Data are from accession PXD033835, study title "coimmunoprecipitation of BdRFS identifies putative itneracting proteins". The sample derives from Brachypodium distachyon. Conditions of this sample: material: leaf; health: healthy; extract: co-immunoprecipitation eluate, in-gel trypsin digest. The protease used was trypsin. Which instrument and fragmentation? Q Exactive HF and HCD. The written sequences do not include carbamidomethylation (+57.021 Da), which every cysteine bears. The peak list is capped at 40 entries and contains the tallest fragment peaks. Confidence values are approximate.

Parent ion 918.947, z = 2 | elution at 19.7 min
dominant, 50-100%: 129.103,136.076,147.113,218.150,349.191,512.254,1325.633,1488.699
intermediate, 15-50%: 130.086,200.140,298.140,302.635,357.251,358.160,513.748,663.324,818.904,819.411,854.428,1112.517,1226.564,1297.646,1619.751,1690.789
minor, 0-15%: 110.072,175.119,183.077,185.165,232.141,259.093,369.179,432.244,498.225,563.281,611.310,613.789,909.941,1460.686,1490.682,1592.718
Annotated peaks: y1 147.11, y2 218.15, y3 349.19, y4 512.25, y14++ 818.90, b3 298.14, b4 369.18, b5 498.23, b6 611.31, b8 854.43, b10 1112.52, b11 1226.56, b11++ 613.79, b12 1325.63, b12++ 663.32, b13 1488.70, b14 1619.75, b15 1690.79, y1-H2O 129.10, y1-NH3 130.09, y2-H2O 200.14, b2-H2O 183.08, a12 1297.65, parent-H2O++ 909.94, internal EE 259.09, immonium Y 136.08, y14++ isotope 819.41
Match: [Acetyl]-SAPAELSREENVYMAK
Certainty: confident
Mods: acetylation on the N-terminus; Elemental formula: C78H125N21O28S; Calculated mass: 1835.8724 Da; Share of listed intensity explained: 85%; Bonds covered: 12 of 15; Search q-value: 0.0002; Source protein: GF14g protein (LOC100824144, I1IYI7); Organism: Brachypodium distachyon; Residues whose order the peaks leave open: S1-A2, S7-R8